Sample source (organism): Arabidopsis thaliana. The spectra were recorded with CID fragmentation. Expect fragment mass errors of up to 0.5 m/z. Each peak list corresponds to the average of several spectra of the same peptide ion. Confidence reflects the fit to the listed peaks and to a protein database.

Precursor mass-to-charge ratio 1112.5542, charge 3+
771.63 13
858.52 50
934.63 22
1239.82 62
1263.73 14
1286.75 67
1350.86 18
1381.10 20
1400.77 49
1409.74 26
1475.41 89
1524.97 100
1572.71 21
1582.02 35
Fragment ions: 771.63 [y7+]; 1263.73 [y11+]; 1350.86 [y12+]; 1239.82 [y23++]; 858.52 [b5+]; 1286.75 [b10+]; 1400.77 [b11+]; 1475.41 [b25++]; 1524.97 [b26++]; 1381.10 [b23-H2O++]; 1409.74 [b24-H2O++]; 1572.71 [b27-H2O++ or b27-NH3++]
Best hit: (itraq8)-TNPQIGNTGVNPDDEESGQC(cam)FLTGLVIR, 0.60; alternatively other, 0.40